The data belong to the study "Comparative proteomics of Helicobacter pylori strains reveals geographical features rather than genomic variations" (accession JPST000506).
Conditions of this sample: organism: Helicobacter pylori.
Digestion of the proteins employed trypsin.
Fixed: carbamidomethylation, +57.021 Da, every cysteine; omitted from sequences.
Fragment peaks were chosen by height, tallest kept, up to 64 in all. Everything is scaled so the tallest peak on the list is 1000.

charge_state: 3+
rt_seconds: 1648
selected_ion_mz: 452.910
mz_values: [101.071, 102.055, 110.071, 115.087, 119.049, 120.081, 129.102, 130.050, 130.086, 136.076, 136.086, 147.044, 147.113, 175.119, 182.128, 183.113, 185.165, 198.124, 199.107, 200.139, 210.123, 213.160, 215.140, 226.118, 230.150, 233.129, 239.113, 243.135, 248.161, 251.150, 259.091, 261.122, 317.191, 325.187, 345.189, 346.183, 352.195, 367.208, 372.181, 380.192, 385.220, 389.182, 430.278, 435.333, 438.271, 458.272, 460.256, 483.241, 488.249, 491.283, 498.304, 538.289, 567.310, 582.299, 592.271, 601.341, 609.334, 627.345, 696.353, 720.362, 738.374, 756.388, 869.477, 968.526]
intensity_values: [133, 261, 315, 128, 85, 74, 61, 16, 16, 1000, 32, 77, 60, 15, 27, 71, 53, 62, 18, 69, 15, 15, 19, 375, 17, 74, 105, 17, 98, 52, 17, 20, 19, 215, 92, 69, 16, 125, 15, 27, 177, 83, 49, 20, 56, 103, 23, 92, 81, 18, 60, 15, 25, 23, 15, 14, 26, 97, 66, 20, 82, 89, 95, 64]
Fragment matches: y1 +K = 147.11; y2 +T = 248.16; y3 +H = 385.22; y4 +I = 498.30; y5 +E = 627.35; y6 +E = 756.39; y7 +L = 869.48; b2 +YP = 261.12; b3 +Q = 389.18; b4 +V = 488.25; b5 +L = 601.34; y1-H2O = 129.10; y1-NH3 = 130.09; y2-H2O = 230.15; y3-H2O = 367.21; y5-H2O = 609.33; y6-H2O = 738.37; a2 = 233.13; a4 = 460.26; int. VL-CO = 185.17; int. PQ-CO = 198.12; int. VL = 213.16; int. LE-CO = 215.14; int. PQ = 226.12; int. HT = 239.11; int. LE = 243.14; int. IH = 251.15; int. EE = 259.09; int. PQV = 325.19; int. IHT = 352.20; int. EIH = 380.19; int. PQVL = 438.27; int. PQVLE = 567.31; int. PQVLEE = 696.35; Imm-Q = 101.07; Imm-E = 102.06; Imm-H = 110.07; Imm-Y = 136.08
First choice: YPQVLEEIHTK
Assignment confidence: 99%
Modified residues: none; Share of listed intensity explained: 77%; Protein: ATP synthase subunit alpha (atpA, P55987); Protein positions: 469-479; Taxon: Helicobacter pylori